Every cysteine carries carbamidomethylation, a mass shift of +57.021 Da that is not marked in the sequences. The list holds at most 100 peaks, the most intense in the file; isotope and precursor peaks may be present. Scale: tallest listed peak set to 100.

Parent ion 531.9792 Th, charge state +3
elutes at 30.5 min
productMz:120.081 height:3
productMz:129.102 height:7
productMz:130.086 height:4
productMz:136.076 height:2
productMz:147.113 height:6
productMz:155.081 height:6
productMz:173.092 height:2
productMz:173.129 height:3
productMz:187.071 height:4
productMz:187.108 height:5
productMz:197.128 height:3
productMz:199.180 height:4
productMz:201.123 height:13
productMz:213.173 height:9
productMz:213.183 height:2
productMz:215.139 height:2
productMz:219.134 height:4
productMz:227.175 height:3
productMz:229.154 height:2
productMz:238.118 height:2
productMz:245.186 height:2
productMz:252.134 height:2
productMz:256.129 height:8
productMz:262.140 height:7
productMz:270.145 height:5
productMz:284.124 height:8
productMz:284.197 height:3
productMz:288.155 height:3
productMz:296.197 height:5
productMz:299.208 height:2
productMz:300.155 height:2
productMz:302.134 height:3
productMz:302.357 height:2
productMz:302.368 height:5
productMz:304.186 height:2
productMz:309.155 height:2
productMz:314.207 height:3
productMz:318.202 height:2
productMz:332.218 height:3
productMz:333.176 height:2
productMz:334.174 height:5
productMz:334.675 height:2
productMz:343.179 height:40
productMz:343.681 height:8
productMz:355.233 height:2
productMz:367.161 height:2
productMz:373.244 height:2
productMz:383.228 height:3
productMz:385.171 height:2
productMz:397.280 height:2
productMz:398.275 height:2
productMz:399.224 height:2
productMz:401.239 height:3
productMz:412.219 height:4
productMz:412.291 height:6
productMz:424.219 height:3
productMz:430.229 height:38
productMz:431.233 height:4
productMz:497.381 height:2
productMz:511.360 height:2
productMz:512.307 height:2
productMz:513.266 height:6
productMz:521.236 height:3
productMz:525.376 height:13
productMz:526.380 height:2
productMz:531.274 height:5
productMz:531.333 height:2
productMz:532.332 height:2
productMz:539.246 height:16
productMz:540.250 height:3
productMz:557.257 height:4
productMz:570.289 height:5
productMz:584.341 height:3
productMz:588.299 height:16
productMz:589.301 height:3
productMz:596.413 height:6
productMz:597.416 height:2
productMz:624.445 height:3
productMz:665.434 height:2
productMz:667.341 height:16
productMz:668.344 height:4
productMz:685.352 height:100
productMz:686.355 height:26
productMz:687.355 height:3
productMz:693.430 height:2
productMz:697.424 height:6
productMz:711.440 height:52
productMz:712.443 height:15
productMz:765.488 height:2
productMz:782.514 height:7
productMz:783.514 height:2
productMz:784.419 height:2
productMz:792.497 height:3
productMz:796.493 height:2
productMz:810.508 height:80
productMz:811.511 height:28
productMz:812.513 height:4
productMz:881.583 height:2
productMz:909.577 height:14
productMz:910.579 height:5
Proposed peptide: KGILIADVVPGTPADK (confidence 0.99)
Modifications: none; Chemical formula: C72H124N18O22; Calculated monoisotopic mass: 1592.9138 Da; Precursor error: +1.3 ppm; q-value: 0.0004
Ion assignments: 129.102 -> y1-H2O, 130.086 -> y1-NH3, 147.113 -> y1, 155.081 -> int PG, 187.071 -> int AD, 197.128 -> int VP, 199.180 -> int IL-CO, 227.175 -> int IL, 238.118 -> int PGT-H2O, 252.134 -> int TPA-H2O, 256.129 -> int PGT, 262.140 -> y2, 270.145 -> int TPA, 284.124 -> int PAD, 284.197 -> int GIL, 296.197 -> int VVP, 299.208 -> b3, 300.155 -> int IAD, 333.176 -> y3, 334.174 -> y7-H2O^2+, 334.675 -> y7-H2O^2+ 13C, 343.179 -> y7^2+, 343.681 -> y7^2+ 13C, 385.171 -> int TPAD, 397.280 -> int GILI, 399.224 -> int IADV, 412.219 -> y4-H2O, 412.291 -> b4, 424.219 -> int PGTPA, 430.229 -> y4, 431.233 -> y4 13C, 497.381 -> a5, 513.266 -> y5-H2O, 525.376 -> b5, 526.380 -> b5 13C, 539.246 -> int PGTPAD, 540.250 -> int PGTPAD 13C, 570.289 -> y6-H2O, 588.299 -> y6, 589.301 -> y6 13C, 596.413 -> b6, 597.416 -> b6 13C, 667.341 -> y7-H2O, 668.344 -> y7-H2O 13C, 685.352 -> y7, 686.355 -> y7 13C, 687.355 -> y7 13C2, 693.430 -> b7-H2O, 711.440 -> b7, 712.443 -> b7 13C, 782.514 -> a8, 783.514 -> a8 13C, 784.419 -> y8, 792.497 -> b8-H2O, 810.508 -> b8, 811.511 -> b8 13C, 812.513 -> b8 13C2, 881.583 -> a9, 909.577 -> b9, 910.579 -> b9 13C

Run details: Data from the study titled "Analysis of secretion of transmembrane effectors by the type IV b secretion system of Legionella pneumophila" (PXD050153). The sample is from Legionella pneumophila. Digestion of the proteins employed trypsin. These are HCD spectra acquired on Q Exactive.